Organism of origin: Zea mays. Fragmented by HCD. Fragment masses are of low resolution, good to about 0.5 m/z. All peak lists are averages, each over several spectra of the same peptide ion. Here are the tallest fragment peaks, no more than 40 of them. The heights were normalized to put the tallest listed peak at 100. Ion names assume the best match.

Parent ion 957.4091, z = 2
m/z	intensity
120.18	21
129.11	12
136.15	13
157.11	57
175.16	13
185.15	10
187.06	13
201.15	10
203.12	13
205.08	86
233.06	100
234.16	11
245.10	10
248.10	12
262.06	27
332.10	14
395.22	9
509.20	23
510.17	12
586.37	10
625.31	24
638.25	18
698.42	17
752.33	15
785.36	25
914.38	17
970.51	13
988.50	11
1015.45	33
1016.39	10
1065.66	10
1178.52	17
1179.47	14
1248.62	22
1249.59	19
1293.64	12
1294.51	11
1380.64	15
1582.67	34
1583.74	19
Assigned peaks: 120.18 [F immonium] | 129.11 [y1-H2O+] | 136.15 [Y immonium] | 205.08 [a2+] | 233.06 [b2+] | 248.10 [y2+] | 332.10 [b3+] | 395.22 [y3+] | 509.20 [y4+] | 638.25 [y5+] | 785.36 [y6+] | 914.38 [y7+] | 1015.45 [y8+] | 1016.39 [y8+ M+1] | 1178.52 [y9+] | 1179.47 [y9+ M+1] | 1293.64 [y10+] | 1294.51 [y10+ M+1] | 1380.64 [y11+] | 1582.67 [y13+] | 1583.74 [y13+ M+1]
Assignment: TMVSDSDYTEFENFTK
Assignment confidence: 99%
Modifications: none
Monoisotopic mass: 1912.8037 Da
Backbone bonds with an ion: 12 of 15
Residues whose order the peaks leave open: T1-M2, S4-D5, T15-K16